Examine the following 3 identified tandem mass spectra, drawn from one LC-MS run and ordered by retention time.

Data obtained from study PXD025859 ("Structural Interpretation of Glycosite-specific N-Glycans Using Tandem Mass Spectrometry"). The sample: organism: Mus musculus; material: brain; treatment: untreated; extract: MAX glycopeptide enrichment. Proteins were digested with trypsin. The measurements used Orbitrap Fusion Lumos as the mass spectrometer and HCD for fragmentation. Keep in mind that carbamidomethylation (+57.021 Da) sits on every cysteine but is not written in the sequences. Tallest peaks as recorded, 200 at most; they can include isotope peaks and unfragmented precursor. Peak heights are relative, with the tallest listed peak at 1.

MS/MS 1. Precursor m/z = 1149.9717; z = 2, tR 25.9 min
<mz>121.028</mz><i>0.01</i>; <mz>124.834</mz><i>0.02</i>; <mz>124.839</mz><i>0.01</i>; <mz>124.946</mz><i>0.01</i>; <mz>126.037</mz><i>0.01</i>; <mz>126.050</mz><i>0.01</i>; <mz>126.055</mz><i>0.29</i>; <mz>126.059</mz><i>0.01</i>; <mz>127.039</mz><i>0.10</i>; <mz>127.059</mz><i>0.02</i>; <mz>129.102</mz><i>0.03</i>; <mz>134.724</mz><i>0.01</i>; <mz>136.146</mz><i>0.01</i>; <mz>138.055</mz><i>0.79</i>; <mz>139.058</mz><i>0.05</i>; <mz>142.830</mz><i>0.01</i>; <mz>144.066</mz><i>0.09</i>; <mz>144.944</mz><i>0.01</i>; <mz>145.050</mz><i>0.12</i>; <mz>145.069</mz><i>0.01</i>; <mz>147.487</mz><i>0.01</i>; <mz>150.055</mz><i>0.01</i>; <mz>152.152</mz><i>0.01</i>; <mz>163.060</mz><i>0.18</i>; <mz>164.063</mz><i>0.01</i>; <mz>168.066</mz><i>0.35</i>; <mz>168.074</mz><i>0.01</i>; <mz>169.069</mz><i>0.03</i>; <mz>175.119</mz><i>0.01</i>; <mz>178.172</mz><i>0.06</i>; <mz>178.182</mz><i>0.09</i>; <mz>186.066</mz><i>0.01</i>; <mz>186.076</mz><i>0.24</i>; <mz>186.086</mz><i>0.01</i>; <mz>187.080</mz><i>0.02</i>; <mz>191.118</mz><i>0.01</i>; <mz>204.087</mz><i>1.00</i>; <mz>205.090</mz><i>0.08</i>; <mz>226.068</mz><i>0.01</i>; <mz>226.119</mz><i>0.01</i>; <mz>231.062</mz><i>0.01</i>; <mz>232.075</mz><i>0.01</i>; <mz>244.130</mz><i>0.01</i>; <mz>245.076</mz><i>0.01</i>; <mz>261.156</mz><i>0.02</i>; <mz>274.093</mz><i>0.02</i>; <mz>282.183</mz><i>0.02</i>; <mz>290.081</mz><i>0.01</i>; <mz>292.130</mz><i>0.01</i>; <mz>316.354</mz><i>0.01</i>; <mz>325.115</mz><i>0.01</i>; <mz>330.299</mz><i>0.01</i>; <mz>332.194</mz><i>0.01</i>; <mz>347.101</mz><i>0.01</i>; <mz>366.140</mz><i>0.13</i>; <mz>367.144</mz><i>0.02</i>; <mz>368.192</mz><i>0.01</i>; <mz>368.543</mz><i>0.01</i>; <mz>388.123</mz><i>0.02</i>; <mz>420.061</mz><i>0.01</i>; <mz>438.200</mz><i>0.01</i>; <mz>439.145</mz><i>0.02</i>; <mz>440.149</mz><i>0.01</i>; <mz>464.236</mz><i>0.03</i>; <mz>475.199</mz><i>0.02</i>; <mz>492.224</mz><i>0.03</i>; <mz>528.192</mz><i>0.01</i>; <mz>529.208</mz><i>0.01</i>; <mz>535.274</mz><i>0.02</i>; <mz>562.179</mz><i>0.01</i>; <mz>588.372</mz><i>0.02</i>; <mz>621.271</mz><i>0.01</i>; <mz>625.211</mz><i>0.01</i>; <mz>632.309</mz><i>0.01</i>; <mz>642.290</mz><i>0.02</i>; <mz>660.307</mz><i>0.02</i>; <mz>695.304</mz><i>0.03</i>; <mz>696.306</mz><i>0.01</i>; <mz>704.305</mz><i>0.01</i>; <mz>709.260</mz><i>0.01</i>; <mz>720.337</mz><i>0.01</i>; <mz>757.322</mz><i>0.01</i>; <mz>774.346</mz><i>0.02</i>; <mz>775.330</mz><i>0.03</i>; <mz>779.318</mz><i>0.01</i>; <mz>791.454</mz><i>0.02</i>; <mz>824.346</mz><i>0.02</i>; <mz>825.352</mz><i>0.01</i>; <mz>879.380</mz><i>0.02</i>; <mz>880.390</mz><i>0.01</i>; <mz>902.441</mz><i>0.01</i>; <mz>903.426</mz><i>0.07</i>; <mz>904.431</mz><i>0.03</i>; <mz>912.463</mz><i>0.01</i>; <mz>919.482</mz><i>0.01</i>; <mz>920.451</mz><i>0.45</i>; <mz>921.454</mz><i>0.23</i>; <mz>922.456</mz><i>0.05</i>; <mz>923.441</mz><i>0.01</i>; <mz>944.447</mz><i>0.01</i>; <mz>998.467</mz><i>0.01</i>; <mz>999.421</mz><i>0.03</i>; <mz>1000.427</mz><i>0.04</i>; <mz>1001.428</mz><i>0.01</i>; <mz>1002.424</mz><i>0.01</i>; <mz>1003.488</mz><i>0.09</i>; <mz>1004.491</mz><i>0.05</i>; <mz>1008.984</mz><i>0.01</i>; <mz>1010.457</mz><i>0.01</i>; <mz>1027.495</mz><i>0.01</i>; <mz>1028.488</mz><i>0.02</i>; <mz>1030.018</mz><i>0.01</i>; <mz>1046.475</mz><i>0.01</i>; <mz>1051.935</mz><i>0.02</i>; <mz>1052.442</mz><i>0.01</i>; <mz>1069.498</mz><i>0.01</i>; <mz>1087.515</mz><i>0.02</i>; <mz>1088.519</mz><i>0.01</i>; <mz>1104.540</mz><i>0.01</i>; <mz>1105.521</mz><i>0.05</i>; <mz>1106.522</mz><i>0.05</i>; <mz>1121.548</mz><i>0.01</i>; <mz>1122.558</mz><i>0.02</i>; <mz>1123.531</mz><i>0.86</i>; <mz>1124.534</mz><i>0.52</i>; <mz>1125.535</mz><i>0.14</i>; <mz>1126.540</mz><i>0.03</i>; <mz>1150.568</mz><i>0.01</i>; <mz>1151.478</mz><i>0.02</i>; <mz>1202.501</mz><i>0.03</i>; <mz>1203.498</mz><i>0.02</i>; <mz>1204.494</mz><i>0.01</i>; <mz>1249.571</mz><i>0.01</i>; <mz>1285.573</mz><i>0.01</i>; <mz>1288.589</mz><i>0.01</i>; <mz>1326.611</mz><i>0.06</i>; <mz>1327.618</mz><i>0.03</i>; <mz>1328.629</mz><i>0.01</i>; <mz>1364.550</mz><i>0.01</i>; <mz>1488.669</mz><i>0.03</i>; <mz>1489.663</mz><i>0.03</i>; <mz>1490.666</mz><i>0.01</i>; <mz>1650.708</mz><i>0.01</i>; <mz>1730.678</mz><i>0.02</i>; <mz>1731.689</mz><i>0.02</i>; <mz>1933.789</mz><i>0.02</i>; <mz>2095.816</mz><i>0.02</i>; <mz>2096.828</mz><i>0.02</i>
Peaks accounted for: y1-H2O (129.102), oxonium HexNAc fragment (138.055), oxonium HexNAc fragment isotope (139.058), oxonium HexNAc fragment (144.066), oxonium HexNAc fragment isotope (145.069), oxonium HexNAc-2H2O (168.066), oxonium HexNAc-2H2O isotope (169.069), oxonium HexNAc-H2O (186.076), int. AN (186.086), oxonium HexNAc-H2O isotope (187.080), oxonium HexNAc (204.087), oxonium HexNAc isotope (205.090), int. CA (232.075), y2 (261.156), b3-H2O (282.183), int. EC (290.081), y3 (332.194), oxonium HexHexNAc (366.140), oxonium HexHexNAc isotope (367.144), y4-NH3 (475.199), y4 (492.224), oxonium Hex2HexNAc (528.192), y5 (621.271), a6 (632.309), b6-H2O (642.290), b6 (660.307), b7-NH3 (757.322), b7 (774.346), Y0 (920.451), Y0 isotope (921.454), Y0 2nd isotope (922.456), Y1 (1123.531), Y1 isotope (1124.534), Y1 2nd isotope (1125.535), Y1 3rd isotope (1126.540), Y2 (1326.611), Y2 isotope (1327.618), Y2 2nd isotope (1328.629), Y3 (1488.669), Y3 isotope (1489.663), Y3 2nd isotope (1490.666), Y4 (1650.708)
Best match: LSVECAN[Glycan:HexNAc2Hex6]K
Posterior probability: 90%
Other candidates: none found
Bond coverage: 5 of 7 | Protein match: Synaptophysin (Syp, Q62277) | Neutral mass: 2297.929 Da

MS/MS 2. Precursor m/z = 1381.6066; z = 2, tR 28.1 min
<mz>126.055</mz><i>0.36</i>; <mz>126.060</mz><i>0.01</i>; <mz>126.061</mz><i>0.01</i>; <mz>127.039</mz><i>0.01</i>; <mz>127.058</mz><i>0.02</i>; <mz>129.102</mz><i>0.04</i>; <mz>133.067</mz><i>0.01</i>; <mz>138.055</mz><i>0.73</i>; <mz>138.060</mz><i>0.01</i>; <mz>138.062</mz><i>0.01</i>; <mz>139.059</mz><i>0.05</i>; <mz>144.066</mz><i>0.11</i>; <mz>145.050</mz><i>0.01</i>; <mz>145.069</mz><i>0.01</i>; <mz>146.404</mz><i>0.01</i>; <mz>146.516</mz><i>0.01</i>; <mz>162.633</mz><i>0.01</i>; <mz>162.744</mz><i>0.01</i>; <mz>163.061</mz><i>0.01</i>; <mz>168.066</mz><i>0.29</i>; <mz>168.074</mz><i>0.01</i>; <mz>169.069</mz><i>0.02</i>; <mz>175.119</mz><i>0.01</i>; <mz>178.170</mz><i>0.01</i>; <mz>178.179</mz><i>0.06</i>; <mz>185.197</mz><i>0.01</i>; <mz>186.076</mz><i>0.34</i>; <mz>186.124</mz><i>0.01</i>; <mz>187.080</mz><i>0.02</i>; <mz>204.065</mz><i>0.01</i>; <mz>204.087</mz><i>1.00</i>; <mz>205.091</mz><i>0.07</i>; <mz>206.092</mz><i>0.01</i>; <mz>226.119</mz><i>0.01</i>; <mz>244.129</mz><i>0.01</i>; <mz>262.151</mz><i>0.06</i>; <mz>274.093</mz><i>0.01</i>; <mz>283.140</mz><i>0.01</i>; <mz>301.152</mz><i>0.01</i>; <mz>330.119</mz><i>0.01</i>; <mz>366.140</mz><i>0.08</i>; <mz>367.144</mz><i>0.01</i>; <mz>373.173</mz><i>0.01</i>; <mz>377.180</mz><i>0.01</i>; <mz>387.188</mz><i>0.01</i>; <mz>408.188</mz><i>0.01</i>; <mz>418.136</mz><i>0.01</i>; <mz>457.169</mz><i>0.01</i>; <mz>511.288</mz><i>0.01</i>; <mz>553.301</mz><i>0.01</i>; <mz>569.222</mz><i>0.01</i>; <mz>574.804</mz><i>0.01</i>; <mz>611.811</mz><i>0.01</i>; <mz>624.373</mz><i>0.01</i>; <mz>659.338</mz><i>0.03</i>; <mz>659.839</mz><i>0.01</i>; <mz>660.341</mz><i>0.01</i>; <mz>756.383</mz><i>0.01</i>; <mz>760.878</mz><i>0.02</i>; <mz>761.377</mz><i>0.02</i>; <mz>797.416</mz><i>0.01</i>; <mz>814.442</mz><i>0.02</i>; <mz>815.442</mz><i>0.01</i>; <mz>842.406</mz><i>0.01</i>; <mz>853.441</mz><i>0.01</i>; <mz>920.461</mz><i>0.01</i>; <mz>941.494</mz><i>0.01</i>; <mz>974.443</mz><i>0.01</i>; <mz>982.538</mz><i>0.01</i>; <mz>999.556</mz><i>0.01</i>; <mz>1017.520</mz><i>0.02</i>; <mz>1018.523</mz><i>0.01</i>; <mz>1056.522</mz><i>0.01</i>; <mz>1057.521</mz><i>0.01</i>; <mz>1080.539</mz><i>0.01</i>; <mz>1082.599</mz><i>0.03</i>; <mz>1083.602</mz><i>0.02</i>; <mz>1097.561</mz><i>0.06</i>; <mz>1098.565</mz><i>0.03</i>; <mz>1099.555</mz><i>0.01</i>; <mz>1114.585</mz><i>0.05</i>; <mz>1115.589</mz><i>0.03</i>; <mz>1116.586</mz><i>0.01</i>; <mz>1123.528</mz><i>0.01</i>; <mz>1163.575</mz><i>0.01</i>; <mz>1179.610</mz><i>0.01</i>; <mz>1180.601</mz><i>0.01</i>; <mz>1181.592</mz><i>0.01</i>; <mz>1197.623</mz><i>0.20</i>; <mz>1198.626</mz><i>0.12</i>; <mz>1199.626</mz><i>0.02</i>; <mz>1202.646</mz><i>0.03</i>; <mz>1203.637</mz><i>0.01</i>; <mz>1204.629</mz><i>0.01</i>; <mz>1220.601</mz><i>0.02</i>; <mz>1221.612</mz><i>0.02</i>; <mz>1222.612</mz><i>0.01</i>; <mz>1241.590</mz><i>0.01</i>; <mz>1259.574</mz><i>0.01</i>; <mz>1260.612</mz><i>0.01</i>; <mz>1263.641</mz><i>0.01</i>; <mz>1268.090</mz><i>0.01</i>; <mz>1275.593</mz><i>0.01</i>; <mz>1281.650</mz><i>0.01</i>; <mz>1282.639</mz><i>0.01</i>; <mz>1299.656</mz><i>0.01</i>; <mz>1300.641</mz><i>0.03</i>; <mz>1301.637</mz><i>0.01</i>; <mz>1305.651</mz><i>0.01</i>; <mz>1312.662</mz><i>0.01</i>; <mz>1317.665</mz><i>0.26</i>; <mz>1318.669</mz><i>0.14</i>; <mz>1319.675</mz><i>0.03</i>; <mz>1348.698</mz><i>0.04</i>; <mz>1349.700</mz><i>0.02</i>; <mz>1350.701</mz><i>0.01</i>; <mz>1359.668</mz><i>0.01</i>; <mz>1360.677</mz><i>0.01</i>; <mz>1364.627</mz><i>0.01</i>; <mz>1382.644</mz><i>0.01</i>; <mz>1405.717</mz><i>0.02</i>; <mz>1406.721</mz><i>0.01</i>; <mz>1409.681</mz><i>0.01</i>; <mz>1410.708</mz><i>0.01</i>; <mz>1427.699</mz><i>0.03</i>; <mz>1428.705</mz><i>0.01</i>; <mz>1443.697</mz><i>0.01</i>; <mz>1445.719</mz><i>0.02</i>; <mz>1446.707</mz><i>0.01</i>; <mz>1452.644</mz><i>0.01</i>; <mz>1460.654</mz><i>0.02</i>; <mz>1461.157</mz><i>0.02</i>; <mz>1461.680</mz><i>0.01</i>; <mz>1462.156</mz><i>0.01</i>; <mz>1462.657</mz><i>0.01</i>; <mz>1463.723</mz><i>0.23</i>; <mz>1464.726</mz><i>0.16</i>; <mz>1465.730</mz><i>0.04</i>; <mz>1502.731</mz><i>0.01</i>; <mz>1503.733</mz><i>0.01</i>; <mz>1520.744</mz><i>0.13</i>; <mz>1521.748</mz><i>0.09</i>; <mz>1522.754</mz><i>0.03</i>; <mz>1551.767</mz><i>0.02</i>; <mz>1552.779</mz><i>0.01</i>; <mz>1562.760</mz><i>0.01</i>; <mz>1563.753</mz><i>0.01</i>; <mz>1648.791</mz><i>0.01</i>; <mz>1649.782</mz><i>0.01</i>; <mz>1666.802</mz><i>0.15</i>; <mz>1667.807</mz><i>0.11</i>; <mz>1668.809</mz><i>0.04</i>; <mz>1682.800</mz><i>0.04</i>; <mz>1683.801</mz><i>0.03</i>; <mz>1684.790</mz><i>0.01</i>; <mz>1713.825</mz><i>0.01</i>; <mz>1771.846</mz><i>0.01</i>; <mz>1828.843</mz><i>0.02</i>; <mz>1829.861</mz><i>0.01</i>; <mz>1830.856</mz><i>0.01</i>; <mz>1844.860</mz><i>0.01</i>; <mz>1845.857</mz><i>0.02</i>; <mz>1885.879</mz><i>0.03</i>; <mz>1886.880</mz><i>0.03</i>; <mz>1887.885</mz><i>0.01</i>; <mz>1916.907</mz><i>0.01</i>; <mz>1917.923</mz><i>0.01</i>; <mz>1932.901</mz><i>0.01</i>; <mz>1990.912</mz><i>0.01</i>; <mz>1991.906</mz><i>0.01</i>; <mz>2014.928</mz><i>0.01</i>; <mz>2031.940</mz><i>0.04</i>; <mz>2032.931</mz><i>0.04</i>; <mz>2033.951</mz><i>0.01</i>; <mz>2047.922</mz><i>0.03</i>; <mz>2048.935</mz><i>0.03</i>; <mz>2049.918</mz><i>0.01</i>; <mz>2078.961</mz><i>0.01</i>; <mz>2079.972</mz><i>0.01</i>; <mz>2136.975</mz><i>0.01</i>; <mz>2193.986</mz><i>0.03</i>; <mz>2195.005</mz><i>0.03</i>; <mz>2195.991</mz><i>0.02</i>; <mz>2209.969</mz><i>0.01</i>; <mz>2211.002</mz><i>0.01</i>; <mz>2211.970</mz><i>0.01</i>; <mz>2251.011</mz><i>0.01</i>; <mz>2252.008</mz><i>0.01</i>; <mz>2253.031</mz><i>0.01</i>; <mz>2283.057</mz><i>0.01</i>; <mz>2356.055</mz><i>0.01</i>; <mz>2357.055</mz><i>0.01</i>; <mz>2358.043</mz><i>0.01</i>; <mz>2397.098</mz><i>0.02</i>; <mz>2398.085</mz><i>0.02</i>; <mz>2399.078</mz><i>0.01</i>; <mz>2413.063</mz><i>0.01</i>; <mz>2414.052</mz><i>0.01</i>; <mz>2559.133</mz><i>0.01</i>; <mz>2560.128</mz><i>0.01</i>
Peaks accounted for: oxonium HexNAc fragment (138.055), oxonium HexNAc fragment isotope (139.059), oxonium HexNAc fragment (144.066), oxonium HexNAc fragment isotope (145.069), oxonium HexNAc-2H2O (168.066), oxonium HexNAc-2H2O isotope (169.069), oxonium HexNAc-H2O (186.076), int. GK (186.124), oxonium HexNAc-H2O isotope (187.080), oxonium HexNAc (204.087), oxonium HexNAc isotope (205.091), oxonium HexNAc 2nd isotope (206.092), y2 (262.151), b3-H2O (283.140), oxonium HexHexNAc (366.140), oxonium HexHexNAc isotope (367.144), int. PLLND (553.301), Y1++ (659.338), Y1++ isotope (659.839), Y1++ 2nd isotope (660.341), Y2++ (760.878), Y2++ isotope (761.377), y7 (814.442), y7 isotope (815.442), b8 (853.441), Y0 (1114.585), Y0 isotope (1115.589), Y0 2nd isotope (1116.586), Y1 (1317.665), Y1 isotope (1318.669), Y1 2nd isotope (1319.675), Y1+Fuc (1463.723), Y1+Fuc isotope (1464.726), Y1+Fuc 2nd isotope (1465.730), Y2 (1520.744), Y2 isotope (1521.748), Y2 2nd isotope (1522.754), Y2+Fuc (1666.802), Y2+Fuc isotope (1667.807), Y2+Fuc 2nd isotope (1668.809), Y3 (1682.800), Y3 isotope (1683.801), Y3 2nd isotope (1684.790), Y4 (1844.860), Y4 isotope (1845.857)
Best match: DGKPLLN[Glycan:HexNAc5Hex3Fuc1]DSR
Posterior probability: 90%
Other candidates: none found
Bond coverage: 2 of 9 | Neutral mass: 2761.199 Da

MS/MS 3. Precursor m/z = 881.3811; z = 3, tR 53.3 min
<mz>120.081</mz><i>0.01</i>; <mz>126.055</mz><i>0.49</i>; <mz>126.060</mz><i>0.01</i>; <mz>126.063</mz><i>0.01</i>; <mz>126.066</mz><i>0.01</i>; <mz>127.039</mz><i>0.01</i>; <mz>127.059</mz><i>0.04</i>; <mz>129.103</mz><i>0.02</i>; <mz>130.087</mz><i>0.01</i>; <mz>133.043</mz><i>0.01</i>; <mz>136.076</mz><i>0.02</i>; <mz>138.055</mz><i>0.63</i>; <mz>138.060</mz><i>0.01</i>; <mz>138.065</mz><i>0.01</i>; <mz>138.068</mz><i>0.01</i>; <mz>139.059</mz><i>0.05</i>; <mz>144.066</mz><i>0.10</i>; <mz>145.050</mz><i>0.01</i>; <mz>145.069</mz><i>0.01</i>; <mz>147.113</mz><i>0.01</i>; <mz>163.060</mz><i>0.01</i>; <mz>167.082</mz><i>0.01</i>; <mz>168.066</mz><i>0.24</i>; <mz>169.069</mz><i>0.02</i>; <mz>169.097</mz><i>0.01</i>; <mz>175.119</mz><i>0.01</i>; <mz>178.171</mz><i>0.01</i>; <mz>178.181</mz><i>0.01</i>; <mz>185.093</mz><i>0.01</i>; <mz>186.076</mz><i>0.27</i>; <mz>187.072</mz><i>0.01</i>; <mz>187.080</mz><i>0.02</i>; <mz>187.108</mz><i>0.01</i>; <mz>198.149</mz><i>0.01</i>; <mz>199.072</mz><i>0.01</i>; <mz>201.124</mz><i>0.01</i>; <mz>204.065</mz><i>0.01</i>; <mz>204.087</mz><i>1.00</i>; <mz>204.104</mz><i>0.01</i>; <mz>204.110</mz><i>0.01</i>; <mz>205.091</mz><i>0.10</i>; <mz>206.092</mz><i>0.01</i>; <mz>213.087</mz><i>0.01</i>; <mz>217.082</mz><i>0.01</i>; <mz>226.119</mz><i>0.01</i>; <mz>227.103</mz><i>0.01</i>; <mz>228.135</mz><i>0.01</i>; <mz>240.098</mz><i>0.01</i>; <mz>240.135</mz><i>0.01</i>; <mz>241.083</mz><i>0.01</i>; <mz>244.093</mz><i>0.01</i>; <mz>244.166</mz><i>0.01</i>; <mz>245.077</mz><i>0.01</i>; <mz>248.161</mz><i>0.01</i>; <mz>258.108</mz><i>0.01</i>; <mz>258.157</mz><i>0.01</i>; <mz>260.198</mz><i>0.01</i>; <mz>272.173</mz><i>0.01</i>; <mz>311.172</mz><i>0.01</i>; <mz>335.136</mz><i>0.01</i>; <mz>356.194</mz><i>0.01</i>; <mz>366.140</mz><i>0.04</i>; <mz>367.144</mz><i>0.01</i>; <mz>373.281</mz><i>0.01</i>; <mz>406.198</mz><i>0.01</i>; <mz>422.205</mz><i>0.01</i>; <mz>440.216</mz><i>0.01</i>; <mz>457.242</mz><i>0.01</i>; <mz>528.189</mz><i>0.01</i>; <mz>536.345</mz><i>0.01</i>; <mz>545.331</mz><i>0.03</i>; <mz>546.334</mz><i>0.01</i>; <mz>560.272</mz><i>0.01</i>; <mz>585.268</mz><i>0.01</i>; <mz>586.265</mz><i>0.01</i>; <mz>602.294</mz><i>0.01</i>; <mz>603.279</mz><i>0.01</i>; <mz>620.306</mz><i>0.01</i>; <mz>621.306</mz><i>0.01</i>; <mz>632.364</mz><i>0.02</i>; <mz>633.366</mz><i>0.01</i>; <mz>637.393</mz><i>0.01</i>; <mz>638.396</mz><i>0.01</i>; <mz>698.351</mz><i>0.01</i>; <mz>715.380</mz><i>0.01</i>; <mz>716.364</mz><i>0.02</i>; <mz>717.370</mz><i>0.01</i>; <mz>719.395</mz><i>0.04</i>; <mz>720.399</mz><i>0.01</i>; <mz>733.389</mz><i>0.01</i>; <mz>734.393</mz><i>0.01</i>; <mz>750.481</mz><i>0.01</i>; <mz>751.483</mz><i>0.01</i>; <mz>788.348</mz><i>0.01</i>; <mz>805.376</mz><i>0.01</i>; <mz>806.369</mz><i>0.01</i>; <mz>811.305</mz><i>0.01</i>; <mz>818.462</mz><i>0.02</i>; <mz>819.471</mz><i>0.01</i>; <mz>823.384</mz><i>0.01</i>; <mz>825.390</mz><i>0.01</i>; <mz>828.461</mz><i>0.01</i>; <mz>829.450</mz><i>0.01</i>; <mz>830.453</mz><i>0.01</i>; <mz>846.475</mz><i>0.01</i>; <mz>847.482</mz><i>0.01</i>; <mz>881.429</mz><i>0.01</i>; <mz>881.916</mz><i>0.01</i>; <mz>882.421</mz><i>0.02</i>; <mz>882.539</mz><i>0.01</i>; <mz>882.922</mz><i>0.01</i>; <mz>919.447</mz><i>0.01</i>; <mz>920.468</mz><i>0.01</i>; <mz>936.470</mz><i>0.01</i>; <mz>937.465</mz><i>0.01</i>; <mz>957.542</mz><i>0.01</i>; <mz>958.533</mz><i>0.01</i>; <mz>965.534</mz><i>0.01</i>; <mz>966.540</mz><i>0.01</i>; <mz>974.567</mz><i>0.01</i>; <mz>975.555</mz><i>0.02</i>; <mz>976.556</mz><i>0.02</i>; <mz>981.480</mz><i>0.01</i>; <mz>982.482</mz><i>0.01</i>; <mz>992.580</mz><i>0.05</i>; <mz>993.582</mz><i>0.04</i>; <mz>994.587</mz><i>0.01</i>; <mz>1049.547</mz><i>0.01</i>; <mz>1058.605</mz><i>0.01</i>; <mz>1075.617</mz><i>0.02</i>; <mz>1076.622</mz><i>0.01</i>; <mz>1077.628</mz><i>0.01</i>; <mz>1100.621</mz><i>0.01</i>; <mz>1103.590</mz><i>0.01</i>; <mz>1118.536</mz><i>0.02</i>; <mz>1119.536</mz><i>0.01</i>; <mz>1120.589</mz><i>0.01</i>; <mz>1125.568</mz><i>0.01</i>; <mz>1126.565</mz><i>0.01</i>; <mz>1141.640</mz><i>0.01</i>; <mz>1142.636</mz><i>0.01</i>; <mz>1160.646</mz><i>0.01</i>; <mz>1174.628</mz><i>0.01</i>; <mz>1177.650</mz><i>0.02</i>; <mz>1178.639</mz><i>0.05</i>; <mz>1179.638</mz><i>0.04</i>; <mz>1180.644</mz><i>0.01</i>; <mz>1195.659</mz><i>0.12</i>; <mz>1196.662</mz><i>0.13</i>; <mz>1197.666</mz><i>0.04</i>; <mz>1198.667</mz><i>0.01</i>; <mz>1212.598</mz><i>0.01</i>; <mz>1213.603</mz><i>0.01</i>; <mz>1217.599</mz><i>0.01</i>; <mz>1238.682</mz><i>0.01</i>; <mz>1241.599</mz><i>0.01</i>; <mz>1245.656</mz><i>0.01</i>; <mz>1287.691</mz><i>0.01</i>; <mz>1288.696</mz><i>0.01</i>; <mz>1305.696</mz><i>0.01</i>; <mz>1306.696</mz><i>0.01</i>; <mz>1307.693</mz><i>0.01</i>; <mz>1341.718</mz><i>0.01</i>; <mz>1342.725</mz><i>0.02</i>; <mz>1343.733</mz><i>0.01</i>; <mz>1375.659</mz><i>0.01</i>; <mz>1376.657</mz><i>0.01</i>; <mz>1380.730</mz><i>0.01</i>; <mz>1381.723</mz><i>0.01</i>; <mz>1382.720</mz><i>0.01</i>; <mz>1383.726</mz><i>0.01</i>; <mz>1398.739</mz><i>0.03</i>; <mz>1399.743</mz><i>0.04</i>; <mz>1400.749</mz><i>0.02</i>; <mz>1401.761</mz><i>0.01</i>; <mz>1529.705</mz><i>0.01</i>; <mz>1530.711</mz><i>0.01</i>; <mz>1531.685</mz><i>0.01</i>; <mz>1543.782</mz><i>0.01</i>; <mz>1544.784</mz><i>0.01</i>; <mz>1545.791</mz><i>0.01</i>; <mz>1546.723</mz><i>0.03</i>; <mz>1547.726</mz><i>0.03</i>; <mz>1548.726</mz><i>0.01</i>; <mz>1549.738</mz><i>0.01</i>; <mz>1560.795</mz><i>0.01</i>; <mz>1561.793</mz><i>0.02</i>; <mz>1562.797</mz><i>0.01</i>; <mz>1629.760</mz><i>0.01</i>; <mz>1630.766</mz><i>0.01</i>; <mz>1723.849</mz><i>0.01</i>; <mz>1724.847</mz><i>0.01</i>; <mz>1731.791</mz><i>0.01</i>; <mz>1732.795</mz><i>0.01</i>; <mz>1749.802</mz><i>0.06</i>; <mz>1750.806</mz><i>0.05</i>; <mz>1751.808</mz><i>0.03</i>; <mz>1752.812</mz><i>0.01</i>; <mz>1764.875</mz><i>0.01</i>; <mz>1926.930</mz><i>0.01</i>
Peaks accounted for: y1-H2O (129.103), C(cam) immonium (133.043), Y immonium (136.076), oxonium HexNAc fragment (138.055), oxonium HexNAc fragment (144.066), oxonium HexNAc fragment isotope (145.069), int. SP-H2O (167.082), oxonium HexNAc-2H2O (168.066), oxonium HexNAc-2H2O isotope (169.069), int. VS-H2O (169.097), int. SP (185.093), oxonium HexNAc-H2O (186.076), oxonium HexNAc-H2O isotope (187.080), int. VS (187.108), int. SI (201.124), oxonium HexNAc (204.087), oxonium HexNAc isotope (205.091), oxonium HexNAc 2nd isotope (206.092), oxonium HexHexNAc (366.140), oxonium HexHexNAc isotope (367.144), y5 (545.331), y5 isotope (546.334), y6 (632.364), y6 isotope (633.366), y7 (719.395), y7 isotope (720.399), y8 (818.462), y8 isotope (819.471), y9 (965.534), y9 isotope (966.540), y11 (1212.598), y11 isotope (1213.603), Y0 (1546.723), Y0 isotope (1547.726), Y0 2nd isotope (1548.726), Y0 3rd isotope (1549.738), Y1 (1749.802), Y1 isotope (1750.806), Y1 2nd isotope (1751.808), Y1 3rd isotope (1752.812)
Best match: GN[Glycan:HexNAc3Hex3]YSCFVSSPSITK
Posterior probability: 90%
Other candidates: none found
Bond coverage: 6 of 13 | Neutral mass: 2641.121 Da